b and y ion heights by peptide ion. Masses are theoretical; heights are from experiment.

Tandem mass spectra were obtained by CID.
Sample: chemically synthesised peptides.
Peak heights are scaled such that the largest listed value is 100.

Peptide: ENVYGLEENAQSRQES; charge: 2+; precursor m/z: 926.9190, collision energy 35
363.151	4	y3
506.225	1	b4
519.252	13	y4
589.258	5	y10++
606.284	39	y5
674.310	15	y12++
676.330	3	b6
734.343	24	y6
745.847	11	b13++
755.842	2	y13++
805.380	32	y7
809.876	26	b14++
862.398	4	y15++
874.398	100	b15++
919.423	10	y8
934.415	3	b8
1048.458	55	b9
1119.495	11	b10
1247.554	15	b11
1334.586	5	b12
1347.614	1	y12
1490.687	18	b13
1618.746	2	b14

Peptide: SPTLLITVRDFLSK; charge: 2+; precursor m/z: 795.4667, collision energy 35
234.145	9	y2
286.140	4	b3
347.229	11	y3
399.224	16	b4
483.274	2	y8++
494.297	60	y4
512.308	31	b5
539.816	5	y9++
548.822	5	b10++
596.358	8	y10++
609.324	16	y5
622.356	4	b11++
625.392	16	b6
652.900	17	y11++
678.898	5	b12++
703.424	24	y12++
722.414	6	b13++
726.440	6	b7
751.951	16	y13++
765.425	41	y6
825.508	2	b8
864.494	34	y7
965.541	94	y8
981.609	16	b9
1078.625	100	y9
1096.636	72	b10
1191.710	47	y10
1243.704	26	b11
1304.794	10	y11
1356.789	57	b12
1405.841	7	y12
1443.821	20	b13

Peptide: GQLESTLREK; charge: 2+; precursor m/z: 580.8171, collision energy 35
186.087	34	b2
276.155	6	y2
299.171	19	b3
367.214	4	y6++
428.214	10	b4
431.735	4	y7++
432.257	26	y3
488.277	100	y8++
507.764	3	b9++
515.246	3	b5
545.341	21	y4
552.306	4	y9++
616.294	1	b6
646.388	25	y5
729.378	1	b7
733.420	97	y6
862.463	82	y7
885.479	22	b8
975.547	57	y8
1014.521	46	b9

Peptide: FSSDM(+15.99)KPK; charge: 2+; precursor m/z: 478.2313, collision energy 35
235.108	31	b2
244.166	16	y2
260.152	3	y4++
322.140	6	b3
356.652	3	b6++
361.181	40	y6++
372.261	4	y3
405.179	5	b7++
437.167	23	b4
519.296	30	y4
584.202	5	b5
634.323	18	y5
712.297	8	b6
721.355	100	y6

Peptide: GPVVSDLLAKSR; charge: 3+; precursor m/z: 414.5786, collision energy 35
155.081	6	b2
254.150	8	b3
344.229	7	y6++
353.218	4	b4
401.743	5	y7++
445.259	39	y8++
461.283	2	y4
494.793	100	y9++
544.327	41	y10++

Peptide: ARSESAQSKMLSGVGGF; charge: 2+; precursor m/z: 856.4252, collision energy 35
280.129	7	y3
315.178	3	b3
379.198	4	y4
436.219	7	y5
444.220	19	b4
473.241	4	b9++
523.251	22	y6
531.252	12	b5
538.761	6	b10++
555.784	3	y11++
591.303	3	y12++
595.303	19	b11++
602.289	28	b6
634.819	3	y13++
636.335	22	y7
638.819	7	b12++
667.330	7	b13++
699.340	12	y14++
716.864	57	b14++
730.348	100	b7
742.856	10	y15++
745.375	21	b15++
767.376	19	y8
773.886	40	b16++
817.380	50	b8
820.907	14	y16++
895.471	12	y9
945.475	76	b9
982.503	21	y10
1076.515	56	b10
1110.561	6	y11
1181.598	3	y12
1189.599	74	b11
1268.630	10	y13
1276.631	18	b12
1333.653	7	b13
1484.705	3	y15

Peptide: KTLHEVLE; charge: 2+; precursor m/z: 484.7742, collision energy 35
148.060	10	y1
261.145	24	y2
305.171	1	b5++
343.234	3	b3
354.706	10	b6++
360.213	2	y3
411.248	100	b7++
420.727	3	y7++
489.255	1	y4
609.336	9	b5
626.314	8	y5
708.404	38	b6
739.398	3	y6
821.488	29	b7
840.446	6	y7